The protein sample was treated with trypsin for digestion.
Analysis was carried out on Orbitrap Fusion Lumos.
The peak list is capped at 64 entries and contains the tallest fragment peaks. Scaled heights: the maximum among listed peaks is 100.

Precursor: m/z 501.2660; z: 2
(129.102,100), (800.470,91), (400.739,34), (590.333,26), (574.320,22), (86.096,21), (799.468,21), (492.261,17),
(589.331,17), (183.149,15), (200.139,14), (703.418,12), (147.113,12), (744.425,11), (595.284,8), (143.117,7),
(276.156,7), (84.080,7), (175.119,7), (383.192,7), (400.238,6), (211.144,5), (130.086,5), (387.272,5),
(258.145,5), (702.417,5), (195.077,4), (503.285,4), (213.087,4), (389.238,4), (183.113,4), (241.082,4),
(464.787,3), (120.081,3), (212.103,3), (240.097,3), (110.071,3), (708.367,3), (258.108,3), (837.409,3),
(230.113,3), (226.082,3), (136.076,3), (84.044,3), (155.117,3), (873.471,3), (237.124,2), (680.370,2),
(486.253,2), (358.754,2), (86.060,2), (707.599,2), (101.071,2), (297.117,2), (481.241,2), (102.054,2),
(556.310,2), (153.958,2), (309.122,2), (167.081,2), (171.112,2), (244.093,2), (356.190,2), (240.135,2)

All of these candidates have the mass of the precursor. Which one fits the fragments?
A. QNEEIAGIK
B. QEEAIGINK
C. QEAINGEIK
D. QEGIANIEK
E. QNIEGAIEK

Option D.

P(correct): 99%
Peak labels:
147.113 → y1
276.156 → y2
389.238 → y3
503.285 → y4
574.320 → y5
744.425 → y7
873.471 → y8
258.108 → b2
129.102 → y1-H2O
130.086 → y1-NH3
258.145 → y2-H2O
486.253 → y4-NH3
556.310 → y5-H2O
240.097 → b2-H2O
241.082 → b2-NH3
297.117 → b3-H2O
481.241 → b5-H2O
595.284 → b6-H2O
708.367 → b7-H2O
837.409 → b8-H2O
101.071 → a1
230.113 → a2
492.261 → p-H2O²⁺
356.190 → internal GIAN
84.044 → E-H2O immonium
84.080 → K-NH3 immonium
86.096 → L/I immonium
102.054 → E immonium
Looks chimeric with: AKPISDLVR, charge 2, m/z 499.80; its peaks: y1 175.119, b2 200.139, y3 387.272, y5 589.331, y6 702.417, y7 799.468